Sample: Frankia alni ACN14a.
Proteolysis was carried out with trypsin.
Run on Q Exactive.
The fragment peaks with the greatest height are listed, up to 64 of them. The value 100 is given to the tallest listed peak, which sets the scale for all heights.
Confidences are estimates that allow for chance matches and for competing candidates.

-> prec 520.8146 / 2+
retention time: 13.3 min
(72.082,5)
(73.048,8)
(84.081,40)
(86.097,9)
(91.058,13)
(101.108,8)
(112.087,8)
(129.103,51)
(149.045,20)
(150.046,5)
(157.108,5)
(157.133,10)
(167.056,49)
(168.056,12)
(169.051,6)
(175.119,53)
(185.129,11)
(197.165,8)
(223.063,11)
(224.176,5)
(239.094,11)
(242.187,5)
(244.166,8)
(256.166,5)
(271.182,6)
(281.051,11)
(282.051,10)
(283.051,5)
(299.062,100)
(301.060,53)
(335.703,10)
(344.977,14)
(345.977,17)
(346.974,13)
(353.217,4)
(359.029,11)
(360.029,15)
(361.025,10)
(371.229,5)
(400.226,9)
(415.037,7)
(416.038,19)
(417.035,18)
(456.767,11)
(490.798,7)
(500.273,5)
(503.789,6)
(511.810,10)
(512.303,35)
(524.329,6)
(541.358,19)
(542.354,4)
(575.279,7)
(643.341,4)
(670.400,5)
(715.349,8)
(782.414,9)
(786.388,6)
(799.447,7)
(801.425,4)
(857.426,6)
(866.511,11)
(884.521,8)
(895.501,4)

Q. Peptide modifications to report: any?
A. No, nothing to report.

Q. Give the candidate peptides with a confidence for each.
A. KLEEPLRR
Reliability: 99%
Alternatives: none in contention

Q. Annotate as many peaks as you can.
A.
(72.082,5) unassigned
(73.048,8) unassigned
(84.081,40) imm K-NH3
(86.097,9) imm L/I
(91.058,13) unassigned
(101.108,8) a1
(112.087,8) imm R-NH3
(129.103,51) unassigned
(149.045,20) unassigned
(150.046,5) unassigned
(157.108,5) y1-H2O
(157.133,10) unassigned
(167.056,49) unassigned
(168.056,12) unassigned
(169.051,6) unassigned
(175.119,53) y1
(185.129,11) unassigned
(197.165,8) unassigned
(223.063,11) unassigned
(224.176,5) b2-H2O
(239.094,11) unassigned
(242.187,5) b2
(244.166,8) unassigned
(256.166,5) unassigned
(271.182,6) y4²⁺
(281.051,11) unassigned
(282.051,10) unassigned
(283.051,5) unassigned
(299.062,100) unassigned
(301.060,53) unassigned
(335.703,10) y5²⁺
(344.977,14) unassigned
(345.977,17) unassigned
(346.974,13) unassigned
(353.217,4) b3-H2O
(359.029,11) unassigned
(360.029,15) unassigned
(361.025,10) unassigned
(371.229,5) b3
(400.226,9) y6²⁺
(415.037,7) unassigned
(416.038,19) unassigned
(417.035,18) unassigned
(456.767,11) y7²⁺
(490.798,7) unassigned
(500.273,5) b4
(503.789,6) unassigned
(511.810,10) p-H2O²⁺
(512.303,35) p-NH3²⁺
(524.329,6) y4-NH3
(541.358,19) y4
(542.354,4) unassigned
(575.279,7) unassigned
(643.341,4) unassigned
(670.400,5) y5
(715.349,8) unassigned
(782.414,9) y6-NH3
(786.388,6) unassigned
(799.447,7) y6
(801.425,4) unassigned
(857.426,6) unassigned
(866.511,11) b7
(884.521,8) unassigned
(895.501,4) y7-NH3

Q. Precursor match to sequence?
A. The computed m/z is 520.8142; the error is therefore +0.8 ppm.

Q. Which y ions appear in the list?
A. y1, y4, y5, y6 and y7.

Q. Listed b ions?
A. b2, b3, b4 and b7.

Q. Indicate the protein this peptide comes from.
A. Integral membrane protein (FRAAL5896, Q0RDE8), residues 126 to 133.